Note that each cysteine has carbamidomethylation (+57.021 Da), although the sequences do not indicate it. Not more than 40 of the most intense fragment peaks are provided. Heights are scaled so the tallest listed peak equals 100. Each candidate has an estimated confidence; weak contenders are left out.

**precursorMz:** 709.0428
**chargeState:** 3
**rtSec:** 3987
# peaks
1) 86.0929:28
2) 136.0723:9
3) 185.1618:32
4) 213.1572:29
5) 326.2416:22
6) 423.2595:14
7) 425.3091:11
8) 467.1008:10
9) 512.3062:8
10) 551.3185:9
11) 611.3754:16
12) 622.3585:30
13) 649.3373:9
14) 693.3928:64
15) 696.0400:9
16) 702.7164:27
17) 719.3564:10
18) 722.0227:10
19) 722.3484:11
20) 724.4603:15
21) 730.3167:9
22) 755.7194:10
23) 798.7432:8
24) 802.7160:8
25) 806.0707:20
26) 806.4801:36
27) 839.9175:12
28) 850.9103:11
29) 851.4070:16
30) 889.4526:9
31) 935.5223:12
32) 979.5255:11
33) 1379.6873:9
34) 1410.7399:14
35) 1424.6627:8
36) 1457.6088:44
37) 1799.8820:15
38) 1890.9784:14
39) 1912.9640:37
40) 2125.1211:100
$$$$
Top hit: IVLVGEIGGSNEELAAQYIK + a sodium ion in place of a proton (+21.982 Da) (site open) - probable
Source protein: Succinate--CoA ligase [ADP-forming] subunit alpha (sucD, A0A1N5VFX6)
Position in protein: 204-223
Taxon: Cuniculiplasma divulgatum
Measured neutral mass: 2124.107 Da
Fragment ions: 423.26 [y3]; 551.32 [y4]; 622.36 [y5]; 693.39 [y6]; 806.48 [y7]; 935.52 [y8]; 850.91 [y16 2+]; 1799.88 [y17]; 1912.96 [y18]; 213.16 [b2]; 326.24 [b3]; 425.31 [b4]; 611.38 [b6]; 724.46 [b7]; 185.16 [a2]; 2125.12 [precursor]; 851.41 [y16 2+ isotope]

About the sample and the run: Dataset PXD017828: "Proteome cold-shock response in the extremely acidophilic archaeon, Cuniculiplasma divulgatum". The specimen is from Cuniculiplasma divulgatum. Cells bead-beaten in ammonium bicarbonate with protease inhibitors; RapiGest denaturation, DTT/iodoacetamide, overnight trypsin digestion; glycophosphorylase B standard spiked; nanoACQUITY UPLC with SYNAPT G2-Si label-free quantification. Conditions of this sample: strain: S5 (JCM 30642T); material: cells; medium: modified DSMZ medium 88. Enzymatic digestion was performed using trypsin.